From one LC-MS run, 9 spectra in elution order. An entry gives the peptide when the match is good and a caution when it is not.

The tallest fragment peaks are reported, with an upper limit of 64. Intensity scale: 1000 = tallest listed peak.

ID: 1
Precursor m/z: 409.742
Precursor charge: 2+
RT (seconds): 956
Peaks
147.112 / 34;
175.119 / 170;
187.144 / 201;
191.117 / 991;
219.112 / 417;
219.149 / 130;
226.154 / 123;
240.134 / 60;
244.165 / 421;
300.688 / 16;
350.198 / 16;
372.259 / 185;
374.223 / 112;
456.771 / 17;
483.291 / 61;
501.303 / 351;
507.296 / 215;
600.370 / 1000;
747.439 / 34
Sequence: AFVEKPK [99%]
Formula: C39H63N9O10
Cleavages seen: 6 of 6
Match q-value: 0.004
Neutral mass: 817.469 Da
Ion assignments: 147.112 y1, 191.117 a2, 219.112 b2, 226.154 y2-H2O, 244.165 y2, 300.688 y5++, 372.259 y3, 374.223 y6++, 483.291 y4-H2O, 501.303 y4, 600.370 y5, 747.439 y6

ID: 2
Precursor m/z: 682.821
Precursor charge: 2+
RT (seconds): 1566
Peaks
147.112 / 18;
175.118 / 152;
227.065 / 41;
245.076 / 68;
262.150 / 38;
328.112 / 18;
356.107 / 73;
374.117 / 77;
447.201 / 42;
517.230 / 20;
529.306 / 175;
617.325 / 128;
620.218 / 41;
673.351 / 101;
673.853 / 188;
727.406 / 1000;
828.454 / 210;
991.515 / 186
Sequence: EDEYTPTPAVSR [99%]
Formula: C58H89N15O23
Cleavages seen: 7 of 11
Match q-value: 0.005
Neutral mass: 1363.627 Da
Ion assignments: 175.118 y1, 227.065 b2-H2O, 245.076 b2, 262.150 y2, 356.107 b3-H2O, 374.117 b3, 529.306 y5, 620.218 b5-H2O, 727.406 y7, 828.454 y8, 991.515 y9

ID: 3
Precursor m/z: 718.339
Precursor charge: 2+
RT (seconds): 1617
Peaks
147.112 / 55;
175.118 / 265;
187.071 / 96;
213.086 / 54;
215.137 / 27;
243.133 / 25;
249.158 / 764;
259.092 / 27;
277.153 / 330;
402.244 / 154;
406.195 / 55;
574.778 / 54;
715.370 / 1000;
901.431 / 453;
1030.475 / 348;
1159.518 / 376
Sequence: YLEEGEPTDQVR [98%]
Formula: C61H94N16O24
Cleavages seen: 6 of 11
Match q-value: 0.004
Neutral mass: 1434.663 Da
Ion assignments: 175.118 y1, 187.071 int(EG), 215.137 int(LE-CO), 243.133 int(LE), 249.158 a2, 259.092 int(EE), 277.153 b2, 402.244 y3, 406.195 b3, 715.370 y6, 901.431 y8, 1030.475 y9, 1159.518 y10

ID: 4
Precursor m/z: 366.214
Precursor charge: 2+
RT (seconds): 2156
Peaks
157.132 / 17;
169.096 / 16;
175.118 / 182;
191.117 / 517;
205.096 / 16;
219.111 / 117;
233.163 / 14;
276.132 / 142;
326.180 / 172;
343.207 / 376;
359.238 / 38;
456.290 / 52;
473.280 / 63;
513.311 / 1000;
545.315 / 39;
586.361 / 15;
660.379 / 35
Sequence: AFGLPAR [98%]
Formula: C34H54N10O8
Cleavages seen: 5 of 6
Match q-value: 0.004
Neutral mass: 730.413 Da
Ion assignments: 169.096 int(PA), 175.118 y1, 191.117 a2, 205.096 int(FG), 219.111 b2, 276.132 b3, 326.180 y3-NH3, 343.207 y3, 456.290 y4, 513.311 y5, 660.379 y6

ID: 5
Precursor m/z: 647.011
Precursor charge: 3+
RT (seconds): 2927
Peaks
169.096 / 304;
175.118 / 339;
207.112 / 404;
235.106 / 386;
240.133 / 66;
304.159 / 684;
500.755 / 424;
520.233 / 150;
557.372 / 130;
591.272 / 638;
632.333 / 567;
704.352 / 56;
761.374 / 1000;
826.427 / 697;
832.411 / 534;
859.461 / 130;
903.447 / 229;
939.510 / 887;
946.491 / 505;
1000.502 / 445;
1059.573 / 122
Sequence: KPETAALDLPAAGIATDER [99%]
Formula: C83H139N23O30
Cleavages seen: 10 of 18
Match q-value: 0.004
Neutral mass: 1938.011 Da
Ion assignments: 169.096 b3-H2O++, 175.118 y1, 240.133 int(PAA), 304.159 y2, 500.755 y10++, 520.233 y4, 591.272 y5, 704.352 y6, 761.374 y7, 826.427 b8, 832.411 y8, 903.447 y9, 939.510 b9, 1000.502 y10

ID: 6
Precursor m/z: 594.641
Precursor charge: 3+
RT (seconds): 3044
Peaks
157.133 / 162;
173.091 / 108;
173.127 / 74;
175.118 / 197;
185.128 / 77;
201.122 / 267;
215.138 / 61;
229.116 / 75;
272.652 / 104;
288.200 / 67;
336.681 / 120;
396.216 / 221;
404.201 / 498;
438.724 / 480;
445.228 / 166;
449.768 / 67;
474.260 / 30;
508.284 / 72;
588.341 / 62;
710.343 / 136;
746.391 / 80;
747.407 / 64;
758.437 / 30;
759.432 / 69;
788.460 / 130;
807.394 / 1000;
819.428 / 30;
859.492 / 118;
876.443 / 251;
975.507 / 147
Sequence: HIGHVAGFGVPSDVFSR [99%]
Formula: C81H120N24O22
Cleavages seen: 9 of 16
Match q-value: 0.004
Neutral mass: 1780.901 Da
Ion assignments: 175.118 y1, 272.652 b5++, 336.681 b7++, 404.201 y7++, 438.724 b9++, 445.228 b4, 508.284 y4, 710.343 y6, 807.394 y7, 819.428 b8, 876.443 b9, 975.507 b10

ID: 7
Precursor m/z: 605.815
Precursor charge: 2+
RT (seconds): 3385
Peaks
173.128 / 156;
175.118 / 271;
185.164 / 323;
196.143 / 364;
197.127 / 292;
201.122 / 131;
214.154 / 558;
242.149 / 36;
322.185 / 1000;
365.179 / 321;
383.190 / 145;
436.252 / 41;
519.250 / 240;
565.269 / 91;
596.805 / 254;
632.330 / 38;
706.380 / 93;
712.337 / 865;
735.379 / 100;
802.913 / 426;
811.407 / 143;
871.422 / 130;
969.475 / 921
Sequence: QIGTVFQDFR [50%]; alternatively QLGTVFQDFR [50%]
Neutral mass: 1209.615 Da
Ion assignments for the first candidate: 173.128 int(TV-CO), 175.118 y1, 201.122 int(TV), 214.154 a2, 242.149 b2, 322.185 y2, 383.190 b4-NH3, 565.269 y4, 596.805 parent-H2O++, 712.337 y5, 811.407 y6, 871.422 b8-H2O, 969.475 y8

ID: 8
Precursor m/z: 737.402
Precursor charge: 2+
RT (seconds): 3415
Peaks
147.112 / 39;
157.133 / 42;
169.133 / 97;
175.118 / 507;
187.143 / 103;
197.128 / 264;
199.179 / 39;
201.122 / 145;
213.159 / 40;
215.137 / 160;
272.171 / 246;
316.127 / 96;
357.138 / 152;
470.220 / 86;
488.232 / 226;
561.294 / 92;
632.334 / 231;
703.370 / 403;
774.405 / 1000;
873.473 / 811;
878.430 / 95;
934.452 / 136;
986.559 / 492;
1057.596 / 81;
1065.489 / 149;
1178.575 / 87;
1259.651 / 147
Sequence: ITDSALVAAAALSDR [99%]
Formula: C62H108N18O23
Cleavages seen: 9 of 14
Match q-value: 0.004
Neutral mass: 1472.789 Da
Ion assignments: 175.118 y1, 187.143 a2, 197.128 b2-H2O, 201.122 int(LS), 213.159 int(LV), 215.137 b2, 470.220 b5-H2O, 488.232 b5, 561.294 y5, 632.334 y6, 703.370 y7, 774.405 y8, 873.473 y9, 986.559 y10, 1057.596 y11, 1259.651 y13

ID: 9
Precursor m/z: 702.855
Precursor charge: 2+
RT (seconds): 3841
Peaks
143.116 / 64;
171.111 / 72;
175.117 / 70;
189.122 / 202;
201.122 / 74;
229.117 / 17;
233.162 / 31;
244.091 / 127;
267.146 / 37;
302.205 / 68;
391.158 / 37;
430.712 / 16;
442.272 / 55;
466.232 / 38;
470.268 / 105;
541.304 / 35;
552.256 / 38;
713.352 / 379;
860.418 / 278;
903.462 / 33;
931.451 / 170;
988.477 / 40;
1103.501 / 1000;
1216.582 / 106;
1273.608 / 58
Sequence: ARLEAGDFAGDLGL [90%]
Formula: C61H97N17O21
Cleavages seen: 9 of 13
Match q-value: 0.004
Neutral mass: 1403.695 Da
Ion assignments: 171.111 y2-H2O, 189.122 y2, 201.122 int(DL-CO), 229.117 int(DL), 244.091 int(AGD), 302.205 y3, 391.158 int(AGDF), 430.712 b8++, 442.272 a4, 466.232 b9++, 470.268 b4, 541.304 b5, 552.256 b11++, 713.352 b7, 860.418 b8, 903.462 a9, 931.451 b9, 988.477 b10, 1103.501 b11, 1216.582 b12, 1273.608 b13

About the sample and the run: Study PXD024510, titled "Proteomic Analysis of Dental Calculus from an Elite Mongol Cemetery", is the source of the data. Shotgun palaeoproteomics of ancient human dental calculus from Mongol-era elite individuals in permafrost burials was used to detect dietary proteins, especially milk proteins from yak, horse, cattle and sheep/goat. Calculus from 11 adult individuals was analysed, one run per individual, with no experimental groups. Sample conditions: organism: Homo sapiens; material: dental calculus (archaeological); extract: SP3 protein extraction, trypsin digest. Enzyme: trypsin.